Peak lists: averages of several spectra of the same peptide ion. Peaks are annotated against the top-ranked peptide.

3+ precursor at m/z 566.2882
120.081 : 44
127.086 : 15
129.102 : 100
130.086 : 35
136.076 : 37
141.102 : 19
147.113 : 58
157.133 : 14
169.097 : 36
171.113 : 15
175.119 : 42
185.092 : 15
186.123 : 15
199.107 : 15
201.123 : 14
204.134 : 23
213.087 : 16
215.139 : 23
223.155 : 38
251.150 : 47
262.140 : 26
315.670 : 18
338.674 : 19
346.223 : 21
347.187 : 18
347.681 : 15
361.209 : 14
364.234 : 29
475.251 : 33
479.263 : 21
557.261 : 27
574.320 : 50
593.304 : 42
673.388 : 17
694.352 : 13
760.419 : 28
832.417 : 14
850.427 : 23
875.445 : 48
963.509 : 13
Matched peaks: 129.102 -> y1-H2O; 147.113 -> y1; 574.320 -> y5; 875.445 -> y8; 251.150 -> b2; 593.304 -> b5; 223.155 -> a2; 130.086 -> y1-NH3; 475.251 -> y4; 364.234 -> b3; 760.419 -> y7; 262.140 -> y2; 346.223 -> b3-H2O; 479.263 -> b4; 338.674 -> b6-H2O²⁺; 673.388 -> y6; 347.681 -> b6²⁺; 361.209 -> y3; 694.352 -> b6
Ranked matches: {"HIIN(deam)NTQDSVVNVDK": "80%", "HIINN(deam)TQDSVVNVDK": "15%"}
These differ only in where the modification sits.
From protein: dTDP-glucose 4,6-dehydratase 1 (rfbB, P37759)
Position in protein: 19-33

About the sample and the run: Organism: Escherichia coli. Tandem mass spectra were obtained by HCD.